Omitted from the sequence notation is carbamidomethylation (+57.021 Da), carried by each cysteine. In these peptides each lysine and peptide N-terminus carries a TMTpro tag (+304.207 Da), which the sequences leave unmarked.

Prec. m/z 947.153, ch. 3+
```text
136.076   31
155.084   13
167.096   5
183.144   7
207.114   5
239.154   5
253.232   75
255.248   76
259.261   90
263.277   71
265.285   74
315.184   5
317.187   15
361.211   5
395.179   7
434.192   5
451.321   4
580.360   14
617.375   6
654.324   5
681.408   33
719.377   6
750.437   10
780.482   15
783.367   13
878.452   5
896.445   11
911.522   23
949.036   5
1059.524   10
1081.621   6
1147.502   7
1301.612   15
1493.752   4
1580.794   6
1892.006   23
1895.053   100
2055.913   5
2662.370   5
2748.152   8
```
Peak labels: 136.076 (immonium Y), 451.321 (y(1)), 580.360 (y(2)), 654.324 (b(3)), 681.408 (y(3)), 780.482 (y(4)), 783.367 (b(4)), 896.445 (b(5)), 911.522 (y(5)), 1059.524 (b(6)), 1081.621 (y(7)), 1301.612 (b(9)), 1493.752 (b(11)-18)
Potential peptides:
#1 M[+15.9949]MAEIYANGPISCGIMVTEK (likely)
#2 MM[+15.9949]AEIYANGPISCGIMVTEK (unlikely)
These differ only in where the modification sits.
Protein match: Cathepsin Z (ctsz, Q9EPP7)
Location: 204-223
Observed mass: 2838.437 Da

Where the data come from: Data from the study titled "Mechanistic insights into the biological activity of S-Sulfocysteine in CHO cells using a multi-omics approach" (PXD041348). The biological material was derived from Cricetulus griseus. The sample: run type: fraction series; strain: CHO-K1 GS; material: cells; extract: tryptic peptides, high pH reversed-phase fraction; fraction: fraction 3. The digestion used trypsin. Instrument for these spectra: timsTOF Pro.